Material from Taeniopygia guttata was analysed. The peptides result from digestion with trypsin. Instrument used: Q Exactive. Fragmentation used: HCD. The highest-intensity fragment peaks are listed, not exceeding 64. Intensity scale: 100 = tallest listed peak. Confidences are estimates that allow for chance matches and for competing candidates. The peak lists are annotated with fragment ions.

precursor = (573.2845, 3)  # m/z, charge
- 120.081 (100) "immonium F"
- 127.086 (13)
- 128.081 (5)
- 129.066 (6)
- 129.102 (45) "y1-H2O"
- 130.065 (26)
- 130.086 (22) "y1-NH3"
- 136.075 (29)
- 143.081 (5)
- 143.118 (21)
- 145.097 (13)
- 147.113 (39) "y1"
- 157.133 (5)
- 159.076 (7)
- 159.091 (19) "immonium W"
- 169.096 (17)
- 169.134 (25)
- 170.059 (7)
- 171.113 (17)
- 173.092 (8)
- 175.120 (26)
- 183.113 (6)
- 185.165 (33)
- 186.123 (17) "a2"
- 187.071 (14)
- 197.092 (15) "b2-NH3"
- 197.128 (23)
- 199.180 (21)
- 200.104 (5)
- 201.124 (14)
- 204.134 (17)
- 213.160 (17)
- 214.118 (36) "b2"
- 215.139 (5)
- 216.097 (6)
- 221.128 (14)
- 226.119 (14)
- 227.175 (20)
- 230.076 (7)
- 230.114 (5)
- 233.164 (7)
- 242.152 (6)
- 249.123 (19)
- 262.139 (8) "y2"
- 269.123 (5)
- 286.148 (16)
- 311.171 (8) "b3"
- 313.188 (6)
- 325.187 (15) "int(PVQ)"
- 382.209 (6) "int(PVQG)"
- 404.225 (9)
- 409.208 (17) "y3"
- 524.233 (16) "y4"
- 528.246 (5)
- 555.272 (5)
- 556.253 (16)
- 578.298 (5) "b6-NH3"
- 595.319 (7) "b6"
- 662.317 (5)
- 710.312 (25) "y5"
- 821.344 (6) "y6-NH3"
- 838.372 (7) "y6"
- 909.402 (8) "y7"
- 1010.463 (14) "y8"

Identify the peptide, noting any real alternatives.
{"VNPVQGITAQWDFDK": "90%"}

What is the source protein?
Cytochrome c oxidase subunit 4 isoform 1, mitochondrial (LOC100222254, A0A674HPN4), residues 445 to 459.

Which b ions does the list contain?
b2, b3 and b6.